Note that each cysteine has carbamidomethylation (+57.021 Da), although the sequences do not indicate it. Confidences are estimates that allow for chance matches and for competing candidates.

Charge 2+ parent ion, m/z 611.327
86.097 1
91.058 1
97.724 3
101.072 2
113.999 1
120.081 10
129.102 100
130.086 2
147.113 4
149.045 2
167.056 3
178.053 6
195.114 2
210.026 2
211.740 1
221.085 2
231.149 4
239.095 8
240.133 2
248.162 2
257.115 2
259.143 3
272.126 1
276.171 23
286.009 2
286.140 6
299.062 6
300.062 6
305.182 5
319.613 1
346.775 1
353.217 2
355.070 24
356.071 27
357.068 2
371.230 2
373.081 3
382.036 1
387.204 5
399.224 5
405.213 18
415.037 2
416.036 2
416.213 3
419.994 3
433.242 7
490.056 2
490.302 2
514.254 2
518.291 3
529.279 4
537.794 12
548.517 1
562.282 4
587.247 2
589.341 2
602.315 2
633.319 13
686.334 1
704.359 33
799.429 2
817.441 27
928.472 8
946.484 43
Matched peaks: y1-H2O (129.102); y9 (946.484); y7 (704.359); y8 (817.441); b2 (276.171); b3 (405.213); y6 (633.319); y10 2+ (537.794); imm(F) (120.081); y9-H2O (928.472); y4 (433.242); y3 (305.182); b3-H2O (387.204); y1 (147.113); y5 (562.282); b2-NH3 (259.143); b4 (518.291); y4-NH3 (416.213); y2 (248.162); y1-NH3 (130.086); int KEI (371.230); a4 (490.302); precursor-H2O 2+ (602.315); int KEI-H2O (353.217); b5 (589.341); imm(Q) (101.072); y8-H2O (799.429); imm(L/I) (86.097); int AAE (272.126)
Suggested sequence: FKEIAAEQGTK
ID confidence: 0.99
Elemental formula: C54H88N14O18
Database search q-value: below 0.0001
Precursor neutral mass: 1220.639 Da

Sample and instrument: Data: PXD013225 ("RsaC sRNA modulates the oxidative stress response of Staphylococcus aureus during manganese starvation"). The sample was obtained from Staphylococcus aureus. Experimental condition: material: cytoplasmic proteins; method: label-free nanoLC-MS/MS. Protease used: trypsin.